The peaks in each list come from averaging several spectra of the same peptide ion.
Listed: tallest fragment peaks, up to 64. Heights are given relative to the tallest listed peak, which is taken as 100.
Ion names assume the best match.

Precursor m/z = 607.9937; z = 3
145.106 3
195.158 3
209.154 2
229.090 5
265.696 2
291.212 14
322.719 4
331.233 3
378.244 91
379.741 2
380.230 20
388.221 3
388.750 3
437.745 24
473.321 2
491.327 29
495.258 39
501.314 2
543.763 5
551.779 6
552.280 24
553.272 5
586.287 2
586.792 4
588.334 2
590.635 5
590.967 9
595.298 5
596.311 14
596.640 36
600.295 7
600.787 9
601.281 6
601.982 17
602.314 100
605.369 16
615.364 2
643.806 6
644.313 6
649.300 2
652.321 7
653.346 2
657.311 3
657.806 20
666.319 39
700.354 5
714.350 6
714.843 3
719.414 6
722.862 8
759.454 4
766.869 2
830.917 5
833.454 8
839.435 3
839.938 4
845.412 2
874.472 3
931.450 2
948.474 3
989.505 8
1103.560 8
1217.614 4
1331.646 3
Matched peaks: 291.212 [y1 +K(+144.10)], 378.244 [y2 +S], 491.327 [y3 +I], 605.369 [y4 +N], 719.414 [y5 +N], 833.454 [y6 +N], 948.474 [y7 +D], 209.154 [b1++ +(+144.10)-K(+144.10)], 265.696 [b2++ +I], 322.719 [b3++ +N], 759.454 [b4 +D], 380.230 [b4++], 874.472 [b5 +D], 437.745 [b5++], 989.505 [b6 +D], 495.258 [b6++], 1103.560 [b7 +N], 552.280 [b7++], 1331.646 [b9 +NN], 666.319 [b9++], 722.862 [b10++ +I], 473.321 [y3-H2O], 931.450 [y7-NH3], 543.763 [b7-NH3++], 600.295 [b8-H2O++], 600.787 [b8-NH3++], 657.311 [b9-H2O++], 657.806 [b9-NH3++], 714.350 [b10-NH3++], 601.982 [parent-H2O+++], 602.314 [parent-NH3+++], 229.090 [int NN], 145.106 [whole tag], 601.281 [b8-NH3++ iso1], 714.843 [b10-NH3++ iso1]
Putative peptide: (+144.10)-K(+144.10)INDDDNNNISK(+144.10) [confident]
Intensity explained: 78%
Bond coverage: 11 of 11
Residues the ladder does not order: none

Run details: Species: Plasmodium falciparum. The technique used to fragment the peptides was HCD.